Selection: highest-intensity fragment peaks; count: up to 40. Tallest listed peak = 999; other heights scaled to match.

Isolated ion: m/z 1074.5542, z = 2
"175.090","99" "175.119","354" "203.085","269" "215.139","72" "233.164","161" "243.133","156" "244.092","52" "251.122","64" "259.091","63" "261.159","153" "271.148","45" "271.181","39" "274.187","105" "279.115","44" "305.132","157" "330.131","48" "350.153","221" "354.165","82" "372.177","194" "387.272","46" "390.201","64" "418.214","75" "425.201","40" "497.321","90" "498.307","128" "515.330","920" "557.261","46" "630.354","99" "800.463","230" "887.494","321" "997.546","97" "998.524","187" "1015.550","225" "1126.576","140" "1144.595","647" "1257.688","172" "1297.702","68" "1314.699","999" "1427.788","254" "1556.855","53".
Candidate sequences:
#1 AMFLEELGIEQSGLDQLVR | very high, 99%
PTMs: none
Elemental formula: C94H154N24O31S
Precursor mass error: +0.3 ppm
Share of listed intensity explained: 92%
Bond coverage: 14 of 18
Organism: Priestia megaterium
Observed mass: 2147.094 Da
Peak identities: 1314.699: y12 | 515.330: y4 | 1144.595: y10 | 175.119: y1 | 887.494: y8 | 203.085: b2 | 1427.788: y13 | 800.463: y7 | 1015.550: y9 | 350.153: b3 | 372.177: int(LEE) | 998.524: y9-NH3 | 1257.688: y11 | 233.164: int(FL-CO) | 243.133: int(LE) | 261.159: int(FL) | 1126.576: y10-H2O | 498.307: y4-NH3 | 274.187: y2 | 630.354: y5 | 175.090: a2 | 997.546: y9-H2O | 497.321: y4-H2O | 354.165: int(LEE-H2O) | 215.139: int(LE-CO) | 251.122: int(MF-CO) | 390.201: int(FLE) | 259.091: int(EE) | 244.092: int(DQ) | 387.272: y3 | 279.115: int(MF)

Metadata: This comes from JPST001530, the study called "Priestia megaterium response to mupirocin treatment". The analysed material came from Priestia megaterium NBRC 15308 = ATCC 14581. Experimental condition: strain: NBRC 15308 (ATCC 14581). Protease for the digest: trypsin. The spectra were recorded on Q Exactive.